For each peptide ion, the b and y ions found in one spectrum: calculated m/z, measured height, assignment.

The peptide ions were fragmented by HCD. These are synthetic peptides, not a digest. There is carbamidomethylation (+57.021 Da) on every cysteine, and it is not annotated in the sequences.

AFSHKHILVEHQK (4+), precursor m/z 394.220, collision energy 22
x = 753.425 rel_int = 53 id = y(6)
x = 640.341 rel_int = 105 id = y(5)
x = 571.299 rel_int = 26 id = b(5)
x = 566.335 rel_int = 53 id = y(9)++
x = 541.273 rel_int = 131 id = y(4)
x = 502.288 rel_int = 263 id = y(8)++
x = 501.612 rel_int = 447 id = y(12)+++
x = 467.767 rel_int = 26 id = b(8)++
x = 452.590 rel_int = 999 id = y(11)+++
x = 433.758 rel_int = 53 id = y(7)++
x = 423.579 rel_int = 105 id = y(10)+++
x = 412.230 rel_int = 53 id = y(3)
x = 388.217 rel_int = 53 id = b(10)+++
x = 377.216 rel_int = 79 id = y(6)++
x = 335.194 rel_int = 79 id = y(8)+++
x = 219.113 rel_int = 79 id = b(2)

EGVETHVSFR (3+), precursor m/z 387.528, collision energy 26
x = 875.437 rel_int = 64 id = y(7)
x = 746.394 rel_int = 128 id = y(6)
x = 645.347 rel_int = 255 id = y(5)
x = 516.267 rel_int = 170 id = y(9)++
x = 508.288 rel_int = 935 id = y(4)
x = 487.756 rel_int = 170 id = y(8)++
x = 438.222 rel_int = 829 id = y(7)++
x = 409.219 rel_int = 999 id = y(3)
x = 373.701 rel_int = 935 id = y(6)++
x = 323.177 rel_int = 893 id = y(5)++
x = 322.187 rel_int = 191 id = y(2)
x = 286.140 rel_int = 21 id = b(3)
x = 187.071 rel_int = 42 id = b(2)
x = 175.119 rel_int = 170 id = y(1)

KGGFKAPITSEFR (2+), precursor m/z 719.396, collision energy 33
x = 1309.690 rel_int = 60 id = y(12)
x = 1116.605 rel_int = 30 id = b(11)
x = 1048.579 rel_int = 210 id = y(9)
x = 920.484 rel_int = 549 id = y(8)
x = 849.446 rel_int = 999 id = y(7)
x = 655.349 rel_int = 110 id = y(12)++
x = 639.310 rel_int = 70 id = y(5)
x = 626.838 rel_int = 30 id = y(11)++
x = 589.346 rel_int = 180 id = b(6)
x = 538.262 rel_int = 30 id = y(4)
x = 518.309 rel_int = 180 id = b(5)
x = 390.214 rel_int = 140 id = b(4)
x = 322.187 rel_int = 240 id = y(2)
x = 243.145 rel_int = 30 id = b(3)
x = 175.119 rel_int = 250 id = y(1)

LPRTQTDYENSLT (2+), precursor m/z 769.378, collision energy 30
x = 1418.691 rel_int = 13 id = b(12)
x = 1327.612 rel_int = 13 id = y(11)
x = 1305.607 rel_int = 430 id = b(11)
x = 1218.575 rel_int = 266 id = b(10)
x = 1104.532 rel_int = 670 id = b(9)
x = 975.489 rel_int = 392 id = b(8)
x = 812.426 rel_int = 632 id = b(7)
x = 709.849 rel_int = 51 id = b(12)++
x = 697.399 rel_int = 139 id = b(6)
x = 653.307 rel_int = 999 id = b(11)++
x = 609.791 rel_int = 493 id = b(10)++
x = 596.352 rel_int = 190 id = b(5)
x = 563.267 rel_int = 25 id = y(5)
x = 552.770 rel_int = 392 id = b(9)++
x = 488.248 rel_int = 101 id = b(8)++
x = 468.293 rel_int = 38 id = b(4)
x = 434.225 rel_int = 25 id = y(4)
x = 406.717 rel_int = 126 id = b(7)++
x = 367.245 rel_int = 114 id = b(3)
x = 320.182 rel_int = 38 id = y(3)
x = 233.150 rel_int = 329 id = y(2)
x = 211.144 rel_int = 13 id = b(2)
x = 120.066 rel_int = 101 id = y(1)

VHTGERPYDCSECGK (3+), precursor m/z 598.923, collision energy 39
x = 1115.413 rel_int = 80 id = y(9)
x = 855.297 rel_int = 80 id = y(7)
x = 779.817 rel_int = 280 id = y(13)++
x = 740.270 rel_int = 170 id = y(6)
x = 729.293 rel_int = 130 id = y(12)++
x = 636.261 rel_int = 80 id = y(10)++
x = 580.240 rel_int = 110 id = y(5)
x = 493.208 rel_int = 190 id = y(4)
x = 364.165 rel_int = 809 id = y(3)
x = 338.182 rel_int = 90 id = b(3)
x = 237.135 rel_int = 999 id = b(2)
x = 204.134 rel_int = 689 id = y(2)
x = 147.113 rel_int = 569 id = y(1)